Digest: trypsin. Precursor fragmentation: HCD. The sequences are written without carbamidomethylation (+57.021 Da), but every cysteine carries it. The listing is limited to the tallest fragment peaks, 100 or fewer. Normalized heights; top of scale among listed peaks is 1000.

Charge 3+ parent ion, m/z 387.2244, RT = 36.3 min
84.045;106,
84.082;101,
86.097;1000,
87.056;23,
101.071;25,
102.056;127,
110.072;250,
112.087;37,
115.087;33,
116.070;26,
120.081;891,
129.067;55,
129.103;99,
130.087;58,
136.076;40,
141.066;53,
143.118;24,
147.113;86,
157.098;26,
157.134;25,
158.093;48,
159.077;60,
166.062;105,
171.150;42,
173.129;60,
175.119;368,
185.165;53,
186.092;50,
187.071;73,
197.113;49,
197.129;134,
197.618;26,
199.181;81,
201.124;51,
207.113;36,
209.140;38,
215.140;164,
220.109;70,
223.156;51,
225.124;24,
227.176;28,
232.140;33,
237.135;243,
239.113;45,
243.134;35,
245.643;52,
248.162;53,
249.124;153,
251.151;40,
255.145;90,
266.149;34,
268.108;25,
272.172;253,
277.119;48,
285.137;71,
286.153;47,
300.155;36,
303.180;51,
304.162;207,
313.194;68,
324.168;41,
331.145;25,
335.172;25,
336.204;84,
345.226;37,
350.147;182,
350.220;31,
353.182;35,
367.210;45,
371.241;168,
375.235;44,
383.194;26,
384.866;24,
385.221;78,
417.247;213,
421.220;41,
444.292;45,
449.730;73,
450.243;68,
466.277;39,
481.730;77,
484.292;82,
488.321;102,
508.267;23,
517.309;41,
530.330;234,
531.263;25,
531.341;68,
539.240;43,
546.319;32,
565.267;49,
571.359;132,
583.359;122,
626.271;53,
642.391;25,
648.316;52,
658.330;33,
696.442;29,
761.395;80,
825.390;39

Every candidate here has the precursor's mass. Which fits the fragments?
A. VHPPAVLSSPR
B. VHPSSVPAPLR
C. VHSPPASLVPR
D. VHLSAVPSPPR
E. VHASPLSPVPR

C fits best.

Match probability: 99%
Interpreted peaks:
  86.097 immonium L/I
  175.119 y1
  272.172 y2
  110.072 immonium H
  237.135 b2
  371.241 y3
  571.359 y5
  255.145 y2-NH3
  158.093 y1-NH3
  286.153 b6-H2O²⁺
  324.168 b3
  421.220 b4
  209.140 a2
  112.087 immonium R-NH3
  353.182 SPPA internal
  266.149 PPA internal
  658.330 b7-H2O
  642.391 y6
Apparently also in the isolation window: FEGEIVVHTK (3+), giving y1 147.113, y2 248.162, b2 277.119, y3 385.221, y4 484.292, y5 583.359, y6 696.442